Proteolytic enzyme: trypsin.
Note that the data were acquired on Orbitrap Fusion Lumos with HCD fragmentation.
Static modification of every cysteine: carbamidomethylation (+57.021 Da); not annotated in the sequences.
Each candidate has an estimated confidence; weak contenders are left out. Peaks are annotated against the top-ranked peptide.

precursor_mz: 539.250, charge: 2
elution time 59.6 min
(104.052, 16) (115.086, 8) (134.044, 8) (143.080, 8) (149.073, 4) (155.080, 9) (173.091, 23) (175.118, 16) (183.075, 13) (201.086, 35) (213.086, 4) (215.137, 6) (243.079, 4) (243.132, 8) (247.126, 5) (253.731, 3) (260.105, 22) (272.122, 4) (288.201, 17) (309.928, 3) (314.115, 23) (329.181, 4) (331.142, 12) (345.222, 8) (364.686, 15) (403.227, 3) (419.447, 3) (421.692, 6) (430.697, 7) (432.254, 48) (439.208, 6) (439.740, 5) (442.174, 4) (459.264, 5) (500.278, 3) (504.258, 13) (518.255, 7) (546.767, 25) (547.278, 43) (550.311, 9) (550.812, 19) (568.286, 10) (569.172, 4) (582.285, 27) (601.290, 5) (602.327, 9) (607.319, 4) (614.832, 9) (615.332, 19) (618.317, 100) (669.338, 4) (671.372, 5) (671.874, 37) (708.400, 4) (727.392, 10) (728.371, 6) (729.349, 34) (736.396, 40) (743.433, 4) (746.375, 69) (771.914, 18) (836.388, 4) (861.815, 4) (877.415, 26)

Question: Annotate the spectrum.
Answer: y6 (618.32), y7 (746.38), y4 (432.25), y5 (547.28), b2 (201.09), y7-NH3 (729.35), y8 (877.42), a2 (173.09), b3-H2O (314.12), int. MQ (260.11), y2 (288.20), y1 (175.12), Imm-M (104.05), y7-H2O^2 (364.69), b2-H2O (183.08), int. AMQ (331.14), y3 (345.22), y8-NH3^2 (430.70), y7-H2O (728.37), y8^2 (439.21), y6-NH3 (601.29), b4-H2O (442.17)

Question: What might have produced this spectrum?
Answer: {"EAMQADSGIR": "99%"}

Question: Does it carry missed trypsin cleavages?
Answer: No missed cleavages.

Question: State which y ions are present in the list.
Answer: y1, y2, y3, y4, y5, y6, y7 and y8.

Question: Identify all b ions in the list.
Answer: b2.

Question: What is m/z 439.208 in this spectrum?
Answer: The ion at m/z 439.208 is y8^2, corresponding to the last 8 residues (MQADSGIR), charge 2+.